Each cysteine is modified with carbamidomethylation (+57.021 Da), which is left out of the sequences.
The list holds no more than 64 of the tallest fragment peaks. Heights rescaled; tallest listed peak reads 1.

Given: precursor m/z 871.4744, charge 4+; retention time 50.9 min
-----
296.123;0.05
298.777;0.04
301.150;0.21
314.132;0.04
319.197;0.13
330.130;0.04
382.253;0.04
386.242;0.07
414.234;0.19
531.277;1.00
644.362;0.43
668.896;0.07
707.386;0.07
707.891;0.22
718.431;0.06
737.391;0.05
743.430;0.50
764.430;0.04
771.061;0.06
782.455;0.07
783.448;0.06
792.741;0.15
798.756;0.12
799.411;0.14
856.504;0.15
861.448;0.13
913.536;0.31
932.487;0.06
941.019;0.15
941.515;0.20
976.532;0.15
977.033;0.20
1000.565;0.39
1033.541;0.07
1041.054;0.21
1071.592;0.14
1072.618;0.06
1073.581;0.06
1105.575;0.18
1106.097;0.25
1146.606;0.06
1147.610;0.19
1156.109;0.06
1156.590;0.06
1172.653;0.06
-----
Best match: SVNIKPLEDKIVVQTSEAEETTASGLVIPDTAK, probability 0.90
Modifications: none
Molecular formula: C151H256N38O55
Share of listed intensity explained: 73%
Backbone bonds with an ion: 18 of 32
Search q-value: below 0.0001
From protein: Co-chaperonin GroES (groES, A0A9R0U660)
Protein's organism: Amycolatopsis mediterranei
Neutral mass: 3481.868 Da
Marked peaks: y_5 = 531.277, y_7 = 743.430, y_6 = 644.362, y_10 = 1000.565, y_9 = 913.536, b_3 = 301.150, b_19++ = 1041.054, b_18++ M+1 = 977.033, b_17++ M+1 = 941.515, b_4 = 414.234, b_20++ = 1105.575, b_17++ = 941.019, y_8 = 856.504, b_18++ = 976.532, y_11 = 1071.592, y_3 = 319.197, b_12++ = 668.896, b_14++ = 782.455, a_4 = 386.242, b_13++ = 718.431, b_21++ = 1156.109, y_12 = 1172.653, b_20+++ = 737.391, int. PDT-H2O = 296.123, int. PDT = 314.132, int. EAE = 330.130

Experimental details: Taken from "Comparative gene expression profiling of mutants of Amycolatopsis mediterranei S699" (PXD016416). The specimen is from Amycolatopsis mediterranei S699. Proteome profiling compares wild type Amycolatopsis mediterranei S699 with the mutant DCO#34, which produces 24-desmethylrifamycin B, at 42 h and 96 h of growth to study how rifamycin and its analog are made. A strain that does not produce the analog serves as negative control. Digestion enzyme: trypsin. Instrument used: Q Exactive.